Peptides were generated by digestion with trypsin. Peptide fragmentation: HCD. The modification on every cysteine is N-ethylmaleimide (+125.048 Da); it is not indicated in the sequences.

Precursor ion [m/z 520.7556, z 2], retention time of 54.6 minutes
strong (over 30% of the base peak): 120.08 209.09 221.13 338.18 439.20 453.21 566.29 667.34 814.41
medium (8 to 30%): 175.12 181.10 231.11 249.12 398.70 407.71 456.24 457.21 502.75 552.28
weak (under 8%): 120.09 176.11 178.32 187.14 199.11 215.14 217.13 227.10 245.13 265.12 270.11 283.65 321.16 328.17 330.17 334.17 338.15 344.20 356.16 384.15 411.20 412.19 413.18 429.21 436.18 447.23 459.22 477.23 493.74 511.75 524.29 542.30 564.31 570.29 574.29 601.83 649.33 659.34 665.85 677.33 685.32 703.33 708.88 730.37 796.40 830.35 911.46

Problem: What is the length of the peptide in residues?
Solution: Residue count: 8.

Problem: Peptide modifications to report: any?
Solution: No, none to report.

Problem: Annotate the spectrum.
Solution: imm(F) at 120.08, y1+ at 175.12, internal-TL-CO at 187.14, a2+ at 199.11, b2-H2O+ at 209.09, internal-TL at 215.14, internal-PF-CO at 217.13, internal-FT-CO at 221.13, b2+ at 227.10, internal-FT-H2O at 231.11, internal-PF at 245.13, internal-FT at 249.12, y4++ at 283.65, y2-NH3+ at 321.16, internal-TLD at 330.17, y5++ at 334.17, y2+ at 338.18, b3-H2O+ at 356.16, y6-H2O++ at 398.70, y6++ at 407.71, y3-NH3+ at 436.18, y7-H2O++ at 447.23, y3+ at 453.21, y7++ at 456.24, b4-H2O+ at 457.21, internal-FTLD at 477.23, precursor-H2O++ at 511.75, y4+ at 566.29, b5-H2O+ at 570.29, internal-PFTLD at 574.29, y5-H2O+ at 649.33, y5+ at 667.34, b6-H2O+ at 685.32, b6+ at 703.33, y6-H2O+ at 796.40, y6+ at 814.41, y7+ at 911.46

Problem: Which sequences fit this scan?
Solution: EPFTLDYR
Assignment confidence: 99%

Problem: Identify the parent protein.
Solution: RHTO0S08e06458g1_1 (RHTO0S_08e06458g, A0A061B1X1, Rhodotorula toruloides), residues 43 to 50 (not unique: other genes encoding it, 1).

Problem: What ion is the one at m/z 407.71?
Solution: m/z 407.71 corresponds to y6++, i.e. the last 6 residues (FTLDYR), charge 2+.

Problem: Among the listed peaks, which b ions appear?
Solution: b2 and b6.

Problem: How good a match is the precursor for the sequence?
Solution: m/z calculated: 520.7560. Resulting error: -0.8 ppm.